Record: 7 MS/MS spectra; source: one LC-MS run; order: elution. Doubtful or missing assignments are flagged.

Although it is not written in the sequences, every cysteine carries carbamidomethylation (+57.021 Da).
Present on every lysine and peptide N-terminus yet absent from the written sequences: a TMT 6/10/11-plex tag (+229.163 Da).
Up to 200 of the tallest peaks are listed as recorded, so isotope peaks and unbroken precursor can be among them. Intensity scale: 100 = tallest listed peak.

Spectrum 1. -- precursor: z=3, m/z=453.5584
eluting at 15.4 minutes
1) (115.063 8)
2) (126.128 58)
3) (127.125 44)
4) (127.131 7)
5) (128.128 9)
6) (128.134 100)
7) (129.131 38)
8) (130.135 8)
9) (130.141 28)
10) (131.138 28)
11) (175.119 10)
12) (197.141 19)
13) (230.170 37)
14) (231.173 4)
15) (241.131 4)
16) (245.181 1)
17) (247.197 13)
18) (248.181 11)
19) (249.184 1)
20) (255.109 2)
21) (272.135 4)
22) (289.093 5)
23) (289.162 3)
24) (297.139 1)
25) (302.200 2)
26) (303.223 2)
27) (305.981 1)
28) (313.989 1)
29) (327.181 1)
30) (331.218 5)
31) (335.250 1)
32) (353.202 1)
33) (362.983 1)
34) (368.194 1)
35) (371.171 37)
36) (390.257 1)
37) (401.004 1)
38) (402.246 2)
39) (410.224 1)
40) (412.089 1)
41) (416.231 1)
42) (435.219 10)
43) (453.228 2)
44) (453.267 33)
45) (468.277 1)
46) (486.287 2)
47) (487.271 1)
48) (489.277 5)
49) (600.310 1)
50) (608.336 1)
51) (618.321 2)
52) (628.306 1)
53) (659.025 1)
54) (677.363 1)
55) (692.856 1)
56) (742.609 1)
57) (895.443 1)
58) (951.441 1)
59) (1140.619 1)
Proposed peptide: TS(+79.97)SRESLNR
Probability correct: 45%
Could also be: TSS(+79.97)RESLNR - 45%
Too few site-determining ions to place the modification firmly.
Interpreted peaks (top candidate):
128.134,tag reporter
126.128,tag reporter
127.125,tag reporter
129.131,tag reporter
230.170,tag ion
131.138,tag reporter
130.141,tag reporter
175.119,y(1)
128.128,tag reporter
130.135,tag reporter
127.131,tag reporter
489.277,y(4)
331.218,b(1)
272.135,y(2)-NH3
231.173,tag ion iso1
289.162,y(2)
303.223,a(1)
618.321,y(5)
402.246,y(3)
600.310,y(5)-H2O
487.271,b(3)-H3PO4

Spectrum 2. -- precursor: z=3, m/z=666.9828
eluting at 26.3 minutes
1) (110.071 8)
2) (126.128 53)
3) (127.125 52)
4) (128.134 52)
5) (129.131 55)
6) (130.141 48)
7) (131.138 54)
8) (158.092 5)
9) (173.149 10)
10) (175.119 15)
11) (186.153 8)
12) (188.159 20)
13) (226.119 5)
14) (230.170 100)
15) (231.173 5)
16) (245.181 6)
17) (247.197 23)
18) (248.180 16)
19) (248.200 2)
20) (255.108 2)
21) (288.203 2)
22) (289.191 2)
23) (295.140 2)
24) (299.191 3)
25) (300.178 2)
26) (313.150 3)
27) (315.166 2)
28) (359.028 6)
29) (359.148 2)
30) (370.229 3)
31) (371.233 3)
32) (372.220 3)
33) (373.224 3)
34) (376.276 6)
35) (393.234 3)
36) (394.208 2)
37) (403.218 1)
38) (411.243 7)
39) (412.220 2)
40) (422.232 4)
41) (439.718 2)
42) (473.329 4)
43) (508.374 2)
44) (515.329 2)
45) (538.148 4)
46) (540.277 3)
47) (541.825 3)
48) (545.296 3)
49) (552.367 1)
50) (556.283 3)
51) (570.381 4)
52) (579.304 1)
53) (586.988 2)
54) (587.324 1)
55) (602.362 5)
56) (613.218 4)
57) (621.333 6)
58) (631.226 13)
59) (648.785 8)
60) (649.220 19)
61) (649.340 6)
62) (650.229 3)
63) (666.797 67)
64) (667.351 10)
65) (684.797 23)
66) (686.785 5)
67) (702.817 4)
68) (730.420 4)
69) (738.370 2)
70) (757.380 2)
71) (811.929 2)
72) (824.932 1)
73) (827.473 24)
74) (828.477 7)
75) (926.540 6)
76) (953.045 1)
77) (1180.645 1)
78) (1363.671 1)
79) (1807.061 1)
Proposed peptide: S(+79.97)T(+79.97)SHDRVPQSVQIR
Probability correct: 45%
Could also be: S(+79.97)TS(+79.97)HDRVPQSVQIR - 40%; ST(+79.97)S(+79.97)HDRVPQSVQIR - 10%
Too few site-determining ions to place the modification firmly.
Interpreted peaks (top candidate):
230.170,tag ion
129.131,tag reporter
131.138,tag reporter
126.128,tag reporter
128.134,tag reporter
127.125,tag reporter
130.141,tag reporter
827.473,y(7)
175.119,y(1)
110.071,imm(H)
828.477,y(7) iso1
926.540,y(8)
158.092,y(1)-NH3
231.173,tag ion iso1
602.362,y(5)
730.420,y(6)
541.825,y(9)++
288.203,y(2)
515.329,y(4)
1180.645,y(10)-NH3

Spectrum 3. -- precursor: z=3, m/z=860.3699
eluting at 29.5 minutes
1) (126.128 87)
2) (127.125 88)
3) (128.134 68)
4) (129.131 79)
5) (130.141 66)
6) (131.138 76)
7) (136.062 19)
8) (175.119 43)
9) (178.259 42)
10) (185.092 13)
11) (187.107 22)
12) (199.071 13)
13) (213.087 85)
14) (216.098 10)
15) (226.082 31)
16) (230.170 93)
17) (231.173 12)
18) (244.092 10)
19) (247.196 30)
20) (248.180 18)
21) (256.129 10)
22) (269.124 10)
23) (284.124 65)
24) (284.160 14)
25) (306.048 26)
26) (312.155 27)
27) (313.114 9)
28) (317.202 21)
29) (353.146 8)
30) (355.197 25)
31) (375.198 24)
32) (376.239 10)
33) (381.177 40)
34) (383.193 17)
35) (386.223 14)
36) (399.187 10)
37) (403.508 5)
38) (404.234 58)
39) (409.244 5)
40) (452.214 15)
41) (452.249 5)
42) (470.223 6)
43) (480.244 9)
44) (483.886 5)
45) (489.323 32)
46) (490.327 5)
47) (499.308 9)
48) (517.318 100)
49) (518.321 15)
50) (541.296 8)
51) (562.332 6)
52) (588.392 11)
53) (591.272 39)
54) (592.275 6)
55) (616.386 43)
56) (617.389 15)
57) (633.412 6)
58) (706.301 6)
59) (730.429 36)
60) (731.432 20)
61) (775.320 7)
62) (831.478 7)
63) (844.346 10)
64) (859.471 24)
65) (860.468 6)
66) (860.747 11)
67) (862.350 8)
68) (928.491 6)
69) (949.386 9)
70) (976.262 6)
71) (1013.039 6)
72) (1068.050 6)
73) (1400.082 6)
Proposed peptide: SSLVNESETNQNSSS(+79.97)DSEAER
Probability correct: 75%
Could also be: SSLVNESETNQNSS(+79.97)SDSEAER - 15%
Too few site-determining ions to place the modification firmly.
Interpreted peaks (top candidate):
517.318,b(3)
230.170,tag ion
127.125,tag reporter
126.128,tag reporter
129.131,tag reporter
131.138,tag reporter
128.134,tag reporter
130.141,tag reporter
404.234,b(2)
616.386,b(4)
175.119,y(1)
591.272,y(5)
730.429,b(5)
489.323,a(3)
375.198,y(3)
317.202,b(1)
731.432,b(5) iso1
617.389,b(4) iso1
518.321,b(3) iso1
386.223,b(2)-H2O
231.173,tag ion iso1
588.392,a(4)
376.239,a(2)
949.386,y(9)-H3PO4
499.308,b(3)-H2O
862.350,y(8)-H3PO4
775.320,y(7)-H3PO4
928.491,b(7)-H2O
592.275,y(5) iso1
706.301,y(6)
490.327,a(3) iso1

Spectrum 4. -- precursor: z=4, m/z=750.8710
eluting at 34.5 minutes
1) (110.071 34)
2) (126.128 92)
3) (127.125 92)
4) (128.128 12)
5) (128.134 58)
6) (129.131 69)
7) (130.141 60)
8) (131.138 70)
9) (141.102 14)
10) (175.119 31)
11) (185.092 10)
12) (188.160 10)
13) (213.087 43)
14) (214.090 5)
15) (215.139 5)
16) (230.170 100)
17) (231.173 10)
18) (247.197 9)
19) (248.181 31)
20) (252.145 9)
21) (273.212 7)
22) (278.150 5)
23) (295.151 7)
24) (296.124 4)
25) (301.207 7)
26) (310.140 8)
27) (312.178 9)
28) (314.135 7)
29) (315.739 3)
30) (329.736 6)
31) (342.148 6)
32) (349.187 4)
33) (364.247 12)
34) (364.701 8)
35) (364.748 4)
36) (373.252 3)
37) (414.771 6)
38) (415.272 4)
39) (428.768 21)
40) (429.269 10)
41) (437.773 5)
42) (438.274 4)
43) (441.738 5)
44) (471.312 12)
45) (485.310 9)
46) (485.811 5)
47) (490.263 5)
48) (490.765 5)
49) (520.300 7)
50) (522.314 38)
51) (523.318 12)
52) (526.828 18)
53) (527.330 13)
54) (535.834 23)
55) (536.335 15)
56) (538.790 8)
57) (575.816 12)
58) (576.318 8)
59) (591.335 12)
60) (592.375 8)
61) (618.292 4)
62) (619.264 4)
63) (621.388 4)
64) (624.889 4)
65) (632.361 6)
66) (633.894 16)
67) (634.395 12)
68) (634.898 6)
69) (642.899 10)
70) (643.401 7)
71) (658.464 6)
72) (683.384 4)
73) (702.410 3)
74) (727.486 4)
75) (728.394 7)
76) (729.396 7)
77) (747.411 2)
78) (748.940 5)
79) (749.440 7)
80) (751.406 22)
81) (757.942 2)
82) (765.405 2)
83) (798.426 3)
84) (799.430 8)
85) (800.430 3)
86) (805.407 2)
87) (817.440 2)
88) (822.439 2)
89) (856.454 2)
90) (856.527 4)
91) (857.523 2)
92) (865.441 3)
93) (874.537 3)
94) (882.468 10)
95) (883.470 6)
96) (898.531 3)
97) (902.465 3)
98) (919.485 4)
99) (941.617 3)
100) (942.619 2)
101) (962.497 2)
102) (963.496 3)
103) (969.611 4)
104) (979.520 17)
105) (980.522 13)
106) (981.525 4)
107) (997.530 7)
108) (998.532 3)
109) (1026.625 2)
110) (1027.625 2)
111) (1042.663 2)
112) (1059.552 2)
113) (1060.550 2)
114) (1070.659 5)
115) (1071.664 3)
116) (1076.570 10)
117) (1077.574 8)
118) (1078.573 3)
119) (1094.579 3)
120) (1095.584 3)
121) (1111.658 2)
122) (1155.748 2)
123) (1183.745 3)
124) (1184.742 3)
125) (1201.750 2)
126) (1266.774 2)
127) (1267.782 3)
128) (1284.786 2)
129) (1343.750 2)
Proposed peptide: AKS(+79.97)ELTLTPDPAPPM(+15.99)AHS(+79.97)PLHR
Probability correct: 85%
Could also be: other - 15%
Interpreted peaks:
230.170,tag ion
127.125,tag reporter
126.128,tag reporter
131.138,tag reporter
129.131,tag reporter
130.141,tag reporter
128.134,tag reporter
522.314,y(4)
110.071,imm(H)
175.119,y(1)
535.834,b(6)-H3PO4++
428.768,b(4)-H3PO4++
536.335,b(6)-H3PO4++ iso1
575.816,b(6)-H2O++
364.247,b(3)-H3PO4++
591.335,y(5)-H3PO4
128.128,tag reporter
523.318,y(4) iso1
642.899,b(8)-H3PO4++
429.269,int LTLT
231.173,tag ion iso1
312.178,y(2)
485.310,b(5)-H3PO4++
364.701,y(6)-H3PO4++
310.140,int PDP
592.375,b(7)-H3PO4++
799.430,y(7)-H3PO4
576.318,b(6)-H2O++ iso1
728.394,y(6)-H3PO4
295.151,y(2)-NH3
643.401,b(8)-H3PO4++ iso1
273.212,a(1)
314.135,int TPD
749.440,b(10)-H3PO4++ iso1
301.207,b(1)
729.396,y(6)-H3PO4 iso1
658.464,b(2)
329.736,b(2)++
632.361,b(7)-H2O++
342.148,int PPM(+15.99)
485.811,b(5)-H3PO4++ iso1
748.940,b(10)-H3PO4++
1070.659,b(6)-H3PO4
856.527,b(4)-H3PO4
969.611,b(5)-H3PO4
364.748,b(3)-H3PO4++ iso1
727.486,b(3)-H3PO4
296.124,int TPD-H2O
1071.664,b(6)-H3PO4 iso1
800.430,y(7)-H3PO4 iso1
1184.742,b(7)-H3PO4 iso1
1183.745,b(7)-H3PO4
1284.786,b(8)-H3PO4
857.523,b(4)-H3PO4 iso1

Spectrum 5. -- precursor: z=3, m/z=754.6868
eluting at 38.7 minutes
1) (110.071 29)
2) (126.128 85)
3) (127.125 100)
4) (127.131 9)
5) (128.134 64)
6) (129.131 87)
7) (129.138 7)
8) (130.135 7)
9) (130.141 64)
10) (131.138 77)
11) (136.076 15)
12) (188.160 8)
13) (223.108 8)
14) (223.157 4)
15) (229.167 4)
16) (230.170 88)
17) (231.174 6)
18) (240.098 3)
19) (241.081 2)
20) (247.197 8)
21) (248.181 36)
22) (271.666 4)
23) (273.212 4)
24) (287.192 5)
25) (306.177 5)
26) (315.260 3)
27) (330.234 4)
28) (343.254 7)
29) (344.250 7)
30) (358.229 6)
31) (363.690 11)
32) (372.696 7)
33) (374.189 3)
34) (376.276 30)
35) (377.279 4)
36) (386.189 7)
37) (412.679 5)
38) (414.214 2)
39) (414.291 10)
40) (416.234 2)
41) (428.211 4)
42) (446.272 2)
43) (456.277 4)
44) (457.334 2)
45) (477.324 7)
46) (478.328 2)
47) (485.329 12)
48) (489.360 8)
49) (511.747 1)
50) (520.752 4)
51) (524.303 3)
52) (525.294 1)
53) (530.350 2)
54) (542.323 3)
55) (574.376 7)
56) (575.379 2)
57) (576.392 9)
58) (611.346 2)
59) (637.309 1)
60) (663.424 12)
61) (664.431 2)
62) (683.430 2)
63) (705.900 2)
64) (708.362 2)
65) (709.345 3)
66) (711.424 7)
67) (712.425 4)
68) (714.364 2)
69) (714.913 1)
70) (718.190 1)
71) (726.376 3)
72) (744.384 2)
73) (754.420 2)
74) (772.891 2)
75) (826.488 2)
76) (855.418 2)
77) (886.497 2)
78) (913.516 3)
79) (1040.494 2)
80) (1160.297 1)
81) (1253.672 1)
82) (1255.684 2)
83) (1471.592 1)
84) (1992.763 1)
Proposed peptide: RSS(+79.97)SDEQGLS(+79.97)YSSLK
Probability correct: 70%
Could also be: RS(+79.97)SSDEQGLS(+79.97)YSSLK - 20%; RSSS(+79.97)DEQGLS(+79.97)YSSLK - 5%
Too few site-determining ions to place the modification firmly.
Interpreted peaks (top candidate):
127.125,tag reporter
230.170,tag ion
129.131,tag reporter
126.128,tag reporter
131.138,tag reporter
128.134,tag reporter
130.141,tag reporter
376.276,y(1)
136.076,imm(Y)
663.424,y(4)
127.131,tag reporter
576.392,y(3)
489.360,y(2)
129.138,tag reporter
130.135,tag reporter
372.696,b(5)-H3PO4++
231.174,tag ion iso1
412.679,b(5)-H2O++
456.277,b(2)-NH3
271.666,b(3)-H3PO4++
377.279,y(1) iso1
428.211,int EQGL
542.323,b(3)-H3PO4
826.488,y(5)
744.384,b(5)-H3PO4
664.431,y(4) iso1

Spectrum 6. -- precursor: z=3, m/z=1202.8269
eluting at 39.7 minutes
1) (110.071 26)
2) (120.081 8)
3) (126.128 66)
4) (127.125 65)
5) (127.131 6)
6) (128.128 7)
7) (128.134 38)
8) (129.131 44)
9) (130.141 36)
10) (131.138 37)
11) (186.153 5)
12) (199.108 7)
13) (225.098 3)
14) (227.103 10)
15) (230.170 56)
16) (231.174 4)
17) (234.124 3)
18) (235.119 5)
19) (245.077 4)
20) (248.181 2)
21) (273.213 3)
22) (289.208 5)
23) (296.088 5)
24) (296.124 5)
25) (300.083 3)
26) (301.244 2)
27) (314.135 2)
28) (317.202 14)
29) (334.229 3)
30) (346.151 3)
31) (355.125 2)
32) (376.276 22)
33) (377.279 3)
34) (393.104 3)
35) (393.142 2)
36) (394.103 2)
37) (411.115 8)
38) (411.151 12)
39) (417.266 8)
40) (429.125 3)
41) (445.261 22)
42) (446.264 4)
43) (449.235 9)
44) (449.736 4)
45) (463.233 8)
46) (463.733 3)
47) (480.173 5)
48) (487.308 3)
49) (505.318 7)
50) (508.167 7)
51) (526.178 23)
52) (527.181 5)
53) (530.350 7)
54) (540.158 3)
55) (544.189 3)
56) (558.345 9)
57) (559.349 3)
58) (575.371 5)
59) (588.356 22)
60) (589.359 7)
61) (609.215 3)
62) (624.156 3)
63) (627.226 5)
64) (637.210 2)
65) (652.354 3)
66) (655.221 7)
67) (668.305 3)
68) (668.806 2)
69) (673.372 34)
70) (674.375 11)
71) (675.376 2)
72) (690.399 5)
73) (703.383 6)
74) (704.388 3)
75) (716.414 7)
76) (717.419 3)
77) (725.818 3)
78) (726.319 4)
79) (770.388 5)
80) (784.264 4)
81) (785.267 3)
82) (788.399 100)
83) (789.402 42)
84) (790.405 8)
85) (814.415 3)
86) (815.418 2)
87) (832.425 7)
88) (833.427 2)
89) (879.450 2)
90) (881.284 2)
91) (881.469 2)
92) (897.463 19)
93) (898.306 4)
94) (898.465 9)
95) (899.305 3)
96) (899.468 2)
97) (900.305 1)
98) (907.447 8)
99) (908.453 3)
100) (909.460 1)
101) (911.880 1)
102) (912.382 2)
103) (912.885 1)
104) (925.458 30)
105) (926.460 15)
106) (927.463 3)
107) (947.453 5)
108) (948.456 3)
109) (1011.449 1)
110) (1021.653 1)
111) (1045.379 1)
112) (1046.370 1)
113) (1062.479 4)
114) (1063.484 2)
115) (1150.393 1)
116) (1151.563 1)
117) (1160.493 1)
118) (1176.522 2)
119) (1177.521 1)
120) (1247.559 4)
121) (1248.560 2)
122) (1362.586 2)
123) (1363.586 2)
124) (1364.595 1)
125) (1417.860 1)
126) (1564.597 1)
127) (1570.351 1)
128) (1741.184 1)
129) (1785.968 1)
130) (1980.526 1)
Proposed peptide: SQLDDHPES(+79.97)DDEENFIDANDDEDM(+15.99)EK
Probability correct: 99%
Could also be: none close
Interpreted peaks:
788.399,b(5)
126.128,tag reporter
127.125,tag reporter
230.170,tag ion
129.131,tag reporter
789.402,b(5) iso1
128.134,tag reporter
131.138,tag reporter
130.141,tag reporter
673.372,b(4)
925.458,b(6)
110.071,imm(H)
588.356,y(3)-CH4SO
445.261,b(2)
376.276,y(1)
897.463,a(6)
926.460,b(6) iso1
317.202,b(1)
674.375,b(4) iso1
227.103,int PE
898.465,a(6) iso1
558.345,b(3)
463.233,b(6)++
417.266,a(2)
120.081,imm(F)
790.405,b(5) iso2
907.447,b(6)-H2O
530.350,a(3)
199.108,int PE-CO
832.425,y(5)-CH4SO
128.128,tag reporter
505.318,y(2)
589.359,y(3)-CH4SO iso1
127.131,tag reporter
703.383,y(4)-CH4SO
947.453,y(6)-CH4SO
235.119,int HP
770.388,b(5)-H2O
289.208,a(1)
726.319,b(11)-H3PO4++ iso1
245.077,int DE
446.264,b(2) iso1
1062.479,y(7)-CH4SO
231.174,tag ion iso1
1247.559,y(9)-CH4SO
463.733,b(6)++ iso1
624.156,int PES(+79.97)DD
377.279,y(1) iso1
559.349,b(3) iso1
487.308,y(2)-H2O
908.453,b(6)-H2O iso1
652.354,y(3)
927.463,b(6) iso2
948.456,y(6)-CH4SO iso1
704.388,y(4)-CH4SO iso1
725.818,b(11)-H3PO4++
668.305,b(10)-H3PO4++
1176.522,y(8)-CH4SO
1248.560,y(9)-CH4SO iso1
899.468,a(6) iso2
668.806,b(10)-H3PO4++ iso1
1362.586,y(10)-CH4SO
912.382,b(14)-H3PO4++ iso1
394.103,int PES(+79.97)
1363.586,y(10)-CH4SO iso1
833.427,y(5)-CH4SO iso1
675.376,b(4) iso2
1063.484,y(7)-CH4SO iso1
911.880,b(14)-H3PO4++
912.885,b(14)-H3PO4++ iso2
1364.595,y(10)-CH4SO iso2
1011.449,y(6)
1177.521,y(8)-CH4SO iso1
1151.563,b(8)
909.460,b(6)-H2O iso2

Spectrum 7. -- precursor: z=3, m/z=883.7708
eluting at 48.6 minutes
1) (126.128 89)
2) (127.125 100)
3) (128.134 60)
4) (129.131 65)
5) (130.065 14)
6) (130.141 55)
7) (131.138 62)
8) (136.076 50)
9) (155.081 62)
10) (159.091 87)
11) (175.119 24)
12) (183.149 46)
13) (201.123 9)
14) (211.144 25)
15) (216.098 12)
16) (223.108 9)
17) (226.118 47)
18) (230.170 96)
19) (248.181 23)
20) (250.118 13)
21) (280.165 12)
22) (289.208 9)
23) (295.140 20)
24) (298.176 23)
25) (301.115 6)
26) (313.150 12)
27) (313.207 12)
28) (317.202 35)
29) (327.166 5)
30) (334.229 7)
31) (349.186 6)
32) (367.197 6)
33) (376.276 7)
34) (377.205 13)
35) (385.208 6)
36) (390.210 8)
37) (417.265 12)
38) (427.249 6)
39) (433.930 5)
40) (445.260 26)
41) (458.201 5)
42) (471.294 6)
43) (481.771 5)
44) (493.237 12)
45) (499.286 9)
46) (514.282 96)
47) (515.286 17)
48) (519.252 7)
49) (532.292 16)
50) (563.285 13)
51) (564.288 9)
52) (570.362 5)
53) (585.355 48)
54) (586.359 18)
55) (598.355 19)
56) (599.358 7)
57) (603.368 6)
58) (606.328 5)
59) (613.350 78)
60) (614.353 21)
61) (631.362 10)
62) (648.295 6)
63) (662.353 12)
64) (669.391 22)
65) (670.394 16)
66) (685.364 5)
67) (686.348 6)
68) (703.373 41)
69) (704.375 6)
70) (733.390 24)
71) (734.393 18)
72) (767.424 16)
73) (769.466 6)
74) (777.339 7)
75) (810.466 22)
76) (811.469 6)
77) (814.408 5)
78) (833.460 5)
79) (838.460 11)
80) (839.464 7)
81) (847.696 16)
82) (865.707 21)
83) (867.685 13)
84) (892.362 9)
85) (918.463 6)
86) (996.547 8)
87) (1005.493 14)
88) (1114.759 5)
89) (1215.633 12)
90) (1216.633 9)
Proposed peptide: SQSVPGAWPGAS(+79.97)PLSSQPLSGSSR
Probability correct: 80%
Could also be: SQS(+79.97)VPGAWPGASPLSSQPLSGSSR - 15%
Too few site-determining ions to place the modification firmly.
Interpreted peaks (top candidate):
127.125,tag reporter
230.170,tag ion
514.282,b(3)-H2O
126.128,tag reporter
159.091,imm(W)
613.350,b(4)-H2O
129.131,tag reporter
131.138,tag reporter
128.134,tag reporter
130.141,tag reporter
226.118,int PGA
703.373,y(7)
317.202,b(1)
445.260,b(2)
175.119,y(1)
298.176,int PLS
614.353,b(4)-H2O iso1
295.140,int SQP-H2O
515.286,b(3)-H2O iso1
532.292,b(3)
767.424,b(6)-H2O
1005.493,y(10)
313.150,int SQP
1215.633,y(12)
280.165,int PLS-H2O
417.265,a(2)
493.237,y(5)
838.460,b(7)-H2O
631.362,b(4)
289.208,a(1)
1216.633,y(12) iso1
839.464,b(7)-H2O iso1
385.208,int PLSS
686.348,y(7)-NH3
603.368,a(4)
427.249,b(2)-H2O
704.375,y(7) iso1
349.186,y(3)
918.463,y(9)
685.364,y(7)-H2O
814.408,y(8)-NH3

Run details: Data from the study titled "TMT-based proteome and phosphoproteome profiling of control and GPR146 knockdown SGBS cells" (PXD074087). Sample: Homo sapiens. The study asks how the orphan receptor GPR146 shapes protein abundance and phosphorylation signalling in human SGBS preadipocytes. Control and GPR146 knockdown cells (three replicates each) were multiplexed with TMT6plex and analysed as total proteome input and as TiO2-enriched phosphopeptides, each fractionated by high-pH reversed phase. Experimental condition: strain: SGBS; material: preadipocyte cells; extract: TiO2-enriched phosphopeptides; multiplexed conditions: control and GPR146 knockdown, 3 replicates each. Digestion: trypsin. Instrument = Orbitrap Fusion Lumos; fragmentation = HCD.